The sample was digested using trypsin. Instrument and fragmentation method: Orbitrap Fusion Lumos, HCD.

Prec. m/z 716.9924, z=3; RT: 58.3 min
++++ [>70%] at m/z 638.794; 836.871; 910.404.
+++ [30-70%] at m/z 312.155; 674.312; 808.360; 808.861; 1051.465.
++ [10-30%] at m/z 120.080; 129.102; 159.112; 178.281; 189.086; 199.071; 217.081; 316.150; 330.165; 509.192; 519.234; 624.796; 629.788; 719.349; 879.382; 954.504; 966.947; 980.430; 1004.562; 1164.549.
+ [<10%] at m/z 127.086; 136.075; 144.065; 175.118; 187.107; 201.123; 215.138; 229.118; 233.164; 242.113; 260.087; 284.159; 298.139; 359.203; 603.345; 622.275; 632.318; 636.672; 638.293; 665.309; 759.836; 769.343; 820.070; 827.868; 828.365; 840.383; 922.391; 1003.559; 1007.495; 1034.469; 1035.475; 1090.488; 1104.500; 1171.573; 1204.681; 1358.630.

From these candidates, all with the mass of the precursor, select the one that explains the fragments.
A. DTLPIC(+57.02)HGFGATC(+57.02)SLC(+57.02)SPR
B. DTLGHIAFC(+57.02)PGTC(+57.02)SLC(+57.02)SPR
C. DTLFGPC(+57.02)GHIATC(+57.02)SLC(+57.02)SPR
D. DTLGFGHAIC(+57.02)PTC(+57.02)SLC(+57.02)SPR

Option C, DTLFGPC(+57.02)GHIATC(+57.02)SLC(+57.02)SPR. b and y ions matched in the spectrum: 12 for A, 11 for B, 17 for C and 12 for D.

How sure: very strong, 99%
Peaks accounted for:
m/z 120.080: imm F
m/z 175.118: y1
m/z 189.086: a2
m/z 199.071: b2-H2O
m/z 201.123: SL internal
m/z 215.138: TL internal
m/z 217.081: b2
m/z 312.155: b3-H2O
m/z 330.165: b3
m/z 359.203: y3
m/z 519.234: y4
m/z 632.318: y5
m/z 719.349: y6
m/z 759.836: y13++
m/z 808.360: y14++
m/z 808.861: y14++ isotope
m/z 827.868: y15-H2O++
m/z 828.365: y15-NH3++
m/z 836.871: y15++
m/z 879.382: y7
m/z 910.404: y16++
m/z 966.947: y17++
m/z 980.430: y8
m/z 1051.465: y9
m/z 1164.549: y10
m/z 1358.630: y12